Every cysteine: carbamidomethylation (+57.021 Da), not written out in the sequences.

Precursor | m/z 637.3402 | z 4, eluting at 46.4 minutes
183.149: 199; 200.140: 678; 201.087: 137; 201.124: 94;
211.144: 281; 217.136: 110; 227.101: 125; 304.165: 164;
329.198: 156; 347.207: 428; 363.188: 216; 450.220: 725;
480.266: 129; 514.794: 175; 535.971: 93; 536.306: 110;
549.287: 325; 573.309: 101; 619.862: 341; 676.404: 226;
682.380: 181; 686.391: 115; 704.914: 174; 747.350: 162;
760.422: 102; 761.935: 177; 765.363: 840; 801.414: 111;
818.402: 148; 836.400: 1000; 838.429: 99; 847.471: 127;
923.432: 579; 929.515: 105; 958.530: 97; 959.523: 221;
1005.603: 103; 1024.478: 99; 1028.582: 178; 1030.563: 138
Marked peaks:
- 836.400: y8
- 765.363: y7
- 450.220: y4
- 200.140: b2
- 923.432: y9
- 347.207: b3
- 619.862: b11^2
- 549.287: y5
- 211.144: internal PL
- 676.404: b12^2
- 363.188: y3
- 183.149: internal PL-28
- 682.380: internal PEIDKV
- 1028.582: b9
- 761.935: b14^2
- 514.794: b9^2
- 704.914: b13^2
- 747.350: y7-18
- 329.198: b3-18
- 201.087: internal AE
- 227.101: internal PE
- 686.391: b6
- 801.414: b7
- 929.515: b8
- 573.309: b5
- 1024.478: y10
Best hit: AKFPEIDKVPLIGNTSAESVSSEK, high, 99%
Chemical formula: C112H184N28O39
Theoretical neutral mass: 2545.3275 Da
Protein match: ABC transporter substrate-binding protein (GPY51_01635, A0A6L9JFS6)
Protein's organism: Photorhabdus laumondii
Order not fixed by the main ion series: A1-K2, P4-E5, P10-L11, E18-S19, S22-K24

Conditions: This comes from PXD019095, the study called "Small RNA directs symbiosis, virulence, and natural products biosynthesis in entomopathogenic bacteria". Sampled organism(s): Photorhabdus laumondii. Enzyme used for proteolysis: trypsin. Note that the instrument was Q Exactive.